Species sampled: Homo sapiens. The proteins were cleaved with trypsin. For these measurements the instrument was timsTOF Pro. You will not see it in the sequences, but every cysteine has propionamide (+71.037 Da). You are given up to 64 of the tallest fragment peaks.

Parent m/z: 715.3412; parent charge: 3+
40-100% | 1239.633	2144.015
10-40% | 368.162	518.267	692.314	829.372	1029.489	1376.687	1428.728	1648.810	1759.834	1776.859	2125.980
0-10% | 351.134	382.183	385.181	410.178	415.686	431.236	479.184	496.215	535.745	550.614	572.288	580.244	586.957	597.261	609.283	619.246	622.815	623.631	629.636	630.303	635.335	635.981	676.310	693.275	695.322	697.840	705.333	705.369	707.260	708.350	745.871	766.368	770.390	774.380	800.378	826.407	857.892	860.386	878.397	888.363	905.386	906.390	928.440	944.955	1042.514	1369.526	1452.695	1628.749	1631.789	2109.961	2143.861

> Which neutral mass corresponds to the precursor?
2143.002 Da. Working: subtract the proton mass 1.00728 from the m/z, then multiply by 3.

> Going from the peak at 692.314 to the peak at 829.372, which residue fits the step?
It works out to 137.058, which fits histidine (H) (residue mass 137.059).

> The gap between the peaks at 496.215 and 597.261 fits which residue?
Delta = 101.046; match: threonine (T) (residue mass 101.048).

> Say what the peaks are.
y(5) (431.24) | y(6) (518.27) | y(7) (692.31) | y(8) (829.37) | y(9) (928.44) | y(10) (1029.49) | y(12) (1239.63) | y(13) (1376.69) | y(14)(2+) (745.87) | y(15)(2+) (774.38) | y(16) (1648.81) | y(17) (1776.86) | b(3) (368.16) | b(4) (496.22) | b(5) (597.26) | b(8) (905.39) | b(13) (1452.70) | y(17)-NH3 (1759.83) | b(3)-NH3 (351.13) | b(4)-NH3 (479.18) | b(8)-NH3 (888.36) | prec (2144.02) | int(QQQ) (385.18) | int(TGNH) (410.18)

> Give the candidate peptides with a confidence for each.
(-17.03)-QQQQTGNHPITVHCSAGAGR
Estimated confidence: 99%